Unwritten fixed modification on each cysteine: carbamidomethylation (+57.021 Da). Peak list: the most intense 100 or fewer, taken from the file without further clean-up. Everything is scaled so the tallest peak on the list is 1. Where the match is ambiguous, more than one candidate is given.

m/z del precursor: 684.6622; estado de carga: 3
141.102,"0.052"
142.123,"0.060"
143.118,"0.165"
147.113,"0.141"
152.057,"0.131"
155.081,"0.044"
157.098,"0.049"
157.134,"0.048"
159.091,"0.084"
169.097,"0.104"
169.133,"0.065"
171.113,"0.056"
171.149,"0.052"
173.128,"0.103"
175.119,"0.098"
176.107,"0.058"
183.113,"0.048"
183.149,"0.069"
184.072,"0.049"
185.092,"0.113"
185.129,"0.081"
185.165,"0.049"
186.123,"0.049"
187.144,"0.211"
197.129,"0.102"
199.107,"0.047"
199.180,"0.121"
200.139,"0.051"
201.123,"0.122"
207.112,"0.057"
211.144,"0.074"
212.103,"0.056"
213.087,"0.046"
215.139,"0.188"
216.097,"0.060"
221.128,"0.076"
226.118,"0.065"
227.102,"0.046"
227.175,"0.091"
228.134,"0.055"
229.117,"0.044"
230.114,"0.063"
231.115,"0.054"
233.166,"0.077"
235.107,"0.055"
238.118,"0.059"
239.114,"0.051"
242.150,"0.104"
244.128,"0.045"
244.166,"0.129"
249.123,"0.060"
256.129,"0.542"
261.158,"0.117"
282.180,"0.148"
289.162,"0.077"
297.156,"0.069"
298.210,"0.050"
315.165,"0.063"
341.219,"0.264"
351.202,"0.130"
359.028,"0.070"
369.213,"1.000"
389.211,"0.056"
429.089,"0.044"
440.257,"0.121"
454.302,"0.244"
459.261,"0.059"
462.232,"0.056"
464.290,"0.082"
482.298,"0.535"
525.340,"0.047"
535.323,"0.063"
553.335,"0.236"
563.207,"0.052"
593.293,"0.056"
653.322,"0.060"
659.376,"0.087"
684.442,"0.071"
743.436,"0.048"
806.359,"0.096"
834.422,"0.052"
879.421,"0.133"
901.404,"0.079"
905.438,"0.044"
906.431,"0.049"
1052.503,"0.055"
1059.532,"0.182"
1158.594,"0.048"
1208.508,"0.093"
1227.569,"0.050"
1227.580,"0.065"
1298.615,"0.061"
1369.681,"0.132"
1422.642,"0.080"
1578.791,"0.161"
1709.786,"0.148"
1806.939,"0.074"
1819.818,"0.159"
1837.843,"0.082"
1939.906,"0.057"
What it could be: {"ITQSSLTICFPEYTGANK plus a sodium ion in place of a proton (+21.982 Da), site not determined": "strong"}
Taxon: Mus musculus
Peak assignments:
m/z 147.113: y1
m/z 187.144: a2
m/z 197.129: b2-H2O
m/z 215.139: b2
m/z 244.128: y2-NH3
m/z 261.158: y2
m/z 315.165: y3-NH3
m/z 389.211: y4
m/z 653.322: y6
m/z 901.404: y8
m/z 1208.508: y10
m/z 1422.642: y12
m/z 1709.786: y15
m/z 1819.818: y16-H2O
m/z 1837.843: y16

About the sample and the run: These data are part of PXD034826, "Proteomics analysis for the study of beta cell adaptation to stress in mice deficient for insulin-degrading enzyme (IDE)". The sample originates from Mus musculus. Digestion of the proteins employed trypsin. MS/MS acquired on timsTOF. Charge deconvolution was applied to those fragments whose charge was readable.